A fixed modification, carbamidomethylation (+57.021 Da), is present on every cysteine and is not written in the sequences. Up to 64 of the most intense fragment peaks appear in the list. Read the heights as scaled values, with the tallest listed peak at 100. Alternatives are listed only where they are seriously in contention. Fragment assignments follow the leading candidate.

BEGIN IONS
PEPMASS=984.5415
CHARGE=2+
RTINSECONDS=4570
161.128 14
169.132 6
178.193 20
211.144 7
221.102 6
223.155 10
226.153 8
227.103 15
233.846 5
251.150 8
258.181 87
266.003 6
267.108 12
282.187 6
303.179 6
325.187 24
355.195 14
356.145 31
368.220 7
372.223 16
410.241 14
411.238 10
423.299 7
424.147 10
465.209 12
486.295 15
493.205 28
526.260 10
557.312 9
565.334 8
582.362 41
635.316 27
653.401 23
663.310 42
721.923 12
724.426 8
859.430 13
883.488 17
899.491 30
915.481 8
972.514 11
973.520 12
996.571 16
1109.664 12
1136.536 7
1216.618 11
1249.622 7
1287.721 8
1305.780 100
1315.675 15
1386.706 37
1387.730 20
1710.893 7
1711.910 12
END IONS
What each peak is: no assignments
Candidate: unassigned
Observed mass: 1967.068 Da

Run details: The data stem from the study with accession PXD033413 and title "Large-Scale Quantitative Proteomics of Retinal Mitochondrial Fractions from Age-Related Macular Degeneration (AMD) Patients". This sample is of Homo sapiens origin. Sample details: material: retinal pigment epithelium, organelle-enriched fraction; clinical group: no AMD (Minnesota Grading System stage 1). For digestion, trypsin was used. Instrument of acquisition: Orbitrap Fusion Lumos.